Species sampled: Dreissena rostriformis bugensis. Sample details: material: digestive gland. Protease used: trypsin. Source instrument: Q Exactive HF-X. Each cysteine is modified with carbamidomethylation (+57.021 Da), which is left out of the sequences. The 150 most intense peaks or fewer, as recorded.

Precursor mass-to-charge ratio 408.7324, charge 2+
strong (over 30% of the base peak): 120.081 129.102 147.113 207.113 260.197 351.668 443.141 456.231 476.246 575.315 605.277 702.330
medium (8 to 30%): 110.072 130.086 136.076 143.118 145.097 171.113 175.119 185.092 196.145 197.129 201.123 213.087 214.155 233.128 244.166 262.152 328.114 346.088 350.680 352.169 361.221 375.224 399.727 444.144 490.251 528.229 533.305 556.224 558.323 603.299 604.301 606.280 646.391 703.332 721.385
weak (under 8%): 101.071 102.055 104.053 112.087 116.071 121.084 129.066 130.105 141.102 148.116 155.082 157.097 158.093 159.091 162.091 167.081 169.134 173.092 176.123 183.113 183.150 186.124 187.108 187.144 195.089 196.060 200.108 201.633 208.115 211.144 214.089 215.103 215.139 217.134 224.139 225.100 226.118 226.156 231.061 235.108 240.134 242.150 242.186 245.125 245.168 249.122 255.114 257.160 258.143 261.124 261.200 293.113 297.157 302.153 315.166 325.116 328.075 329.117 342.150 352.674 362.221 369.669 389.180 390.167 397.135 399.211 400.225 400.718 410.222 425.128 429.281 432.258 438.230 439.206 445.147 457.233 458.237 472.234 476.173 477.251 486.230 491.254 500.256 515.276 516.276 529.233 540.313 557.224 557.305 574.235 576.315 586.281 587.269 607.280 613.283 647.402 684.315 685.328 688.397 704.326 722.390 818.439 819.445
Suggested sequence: QIVDVSR, probability 0.90
PTMs: none; Molecular formula: C34H61N11O12; Monoisotopic mass: 815.4501 Da; Bond coverage: 6 of 6; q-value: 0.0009; Measured neutral mass: 815.450 Da; Order not fixed by the main ion series: none
Peaks accounted for: 175.119 y1, 262.152 y2, 361.221 y3, 476.246 y4, 575.315 y5, 688.397 y6, 242.150 b2, 158.093 y1-NH3, 245.125 y2-NH3, 458.237 y4-H2O, 557.305 y5-H2O, 224.139 b2-H2O, 438.230 b4-H2O, 101.071 a1, 214.155 a2, 399.727 precursor-H2O^2+, 112.087 imm R-NH3, 176.123 y1 isotope, 362.221 y3 isotope, 400.225 precursor-H2O^2+ isotope, 477.251 y4 isotope, 576.315 y5 isotope